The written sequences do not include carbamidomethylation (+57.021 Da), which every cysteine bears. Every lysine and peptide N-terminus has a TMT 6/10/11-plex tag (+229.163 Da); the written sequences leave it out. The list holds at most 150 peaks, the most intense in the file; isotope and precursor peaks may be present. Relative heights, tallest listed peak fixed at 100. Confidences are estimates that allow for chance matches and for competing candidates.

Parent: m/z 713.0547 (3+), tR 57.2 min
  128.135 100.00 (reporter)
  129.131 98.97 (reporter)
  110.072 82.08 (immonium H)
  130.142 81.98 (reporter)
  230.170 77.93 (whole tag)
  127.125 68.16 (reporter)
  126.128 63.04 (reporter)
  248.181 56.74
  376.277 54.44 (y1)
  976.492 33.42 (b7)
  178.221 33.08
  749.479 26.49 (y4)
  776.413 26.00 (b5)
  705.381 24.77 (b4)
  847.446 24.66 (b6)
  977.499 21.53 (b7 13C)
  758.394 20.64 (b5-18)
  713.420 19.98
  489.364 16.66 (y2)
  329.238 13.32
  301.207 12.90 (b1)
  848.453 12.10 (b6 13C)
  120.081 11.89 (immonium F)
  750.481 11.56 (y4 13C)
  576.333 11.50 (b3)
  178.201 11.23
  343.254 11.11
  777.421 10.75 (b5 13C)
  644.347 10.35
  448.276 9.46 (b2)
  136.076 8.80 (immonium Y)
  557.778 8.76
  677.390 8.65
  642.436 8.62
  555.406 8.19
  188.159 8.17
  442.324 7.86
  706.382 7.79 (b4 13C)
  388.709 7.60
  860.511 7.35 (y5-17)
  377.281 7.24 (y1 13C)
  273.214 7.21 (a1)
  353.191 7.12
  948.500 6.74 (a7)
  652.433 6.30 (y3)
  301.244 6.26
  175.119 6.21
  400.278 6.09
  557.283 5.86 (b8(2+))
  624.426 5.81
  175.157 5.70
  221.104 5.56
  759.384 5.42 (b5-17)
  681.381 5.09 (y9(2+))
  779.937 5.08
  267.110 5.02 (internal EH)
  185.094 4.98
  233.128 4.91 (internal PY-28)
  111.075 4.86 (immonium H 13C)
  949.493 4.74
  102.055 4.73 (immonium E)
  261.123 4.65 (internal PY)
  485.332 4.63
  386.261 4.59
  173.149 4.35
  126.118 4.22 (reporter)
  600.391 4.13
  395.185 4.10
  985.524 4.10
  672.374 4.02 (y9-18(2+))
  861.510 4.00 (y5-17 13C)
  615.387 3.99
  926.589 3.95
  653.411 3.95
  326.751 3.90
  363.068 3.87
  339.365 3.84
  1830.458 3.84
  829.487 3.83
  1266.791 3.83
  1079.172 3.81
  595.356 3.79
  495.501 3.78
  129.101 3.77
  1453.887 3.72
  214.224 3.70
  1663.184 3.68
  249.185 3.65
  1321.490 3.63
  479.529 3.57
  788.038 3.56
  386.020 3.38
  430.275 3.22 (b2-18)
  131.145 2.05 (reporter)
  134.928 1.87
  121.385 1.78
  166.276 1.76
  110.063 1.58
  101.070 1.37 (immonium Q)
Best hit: AFQEAAEHFQPYIK, 0.99
PTMs: only the fixed ones
Chemical formula: C95[13C]8H151N21[15N]2O26
Monoisotopic mass: 2136.1410 Da
Error: +0.6 ppm
Bond coverage: 12 of 13
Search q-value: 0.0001
From protein: Calsequestrin-2 (Casq2, O09161)
Taxon: Mus musculus
Residues whose order the peaks leave open: F9-Q10

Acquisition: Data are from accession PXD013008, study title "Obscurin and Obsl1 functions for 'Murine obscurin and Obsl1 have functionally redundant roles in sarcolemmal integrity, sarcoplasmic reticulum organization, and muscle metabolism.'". The specimen is from Mus musculus. Sample conditions: run type: fraction series; material: soleus muscle. Proteins were subjected to digestion with trypsin. The fragmentation method was HCD, and the measurements were made on LTQ Orbitrap Elite.